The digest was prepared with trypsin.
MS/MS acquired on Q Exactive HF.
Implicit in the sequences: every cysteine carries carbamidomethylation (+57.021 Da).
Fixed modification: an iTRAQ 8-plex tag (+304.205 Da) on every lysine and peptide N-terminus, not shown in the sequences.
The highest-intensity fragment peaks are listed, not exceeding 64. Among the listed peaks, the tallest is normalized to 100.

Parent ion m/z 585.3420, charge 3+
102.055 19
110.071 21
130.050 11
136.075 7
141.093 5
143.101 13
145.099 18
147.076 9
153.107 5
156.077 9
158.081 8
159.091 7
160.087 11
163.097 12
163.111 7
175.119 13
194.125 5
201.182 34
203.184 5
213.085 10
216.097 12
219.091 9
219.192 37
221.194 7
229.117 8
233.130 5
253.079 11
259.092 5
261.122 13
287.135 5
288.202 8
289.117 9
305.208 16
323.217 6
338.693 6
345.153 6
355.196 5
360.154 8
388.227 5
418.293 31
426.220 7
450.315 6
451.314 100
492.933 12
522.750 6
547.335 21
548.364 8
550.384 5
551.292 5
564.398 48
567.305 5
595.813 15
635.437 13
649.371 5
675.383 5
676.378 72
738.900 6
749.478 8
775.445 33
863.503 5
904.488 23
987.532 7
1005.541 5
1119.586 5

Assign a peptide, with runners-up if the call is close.
LEEVETNALK
Probability: 99%

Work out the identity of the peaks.
y1: 451.31
y2: 564.40
y3: 635.44
y4: 749.48
b1: 418.29
b2: 547.34
b3: 676.38
b4: 775.45
b5: 904.49
b6: 1005.54
b7: 1119.59
b6-H2O: 987.53
internal TN: 216.10
internal EV: 229.12
internal EE: 259.09
internal TNA: 287.14
immonium E: 102.06

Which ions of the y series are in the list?
y1, y2, y3 and y4.

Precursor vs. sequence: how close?
We calculate m/z 585.3434, so the error is -2.3 ppm.

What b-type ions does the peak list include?
b1, b2, b3, b4, b5, b6 and b7.

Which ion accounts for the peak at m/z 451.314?
For m/z 451.314, the assignment is y1: the last residue (K), charge 1+.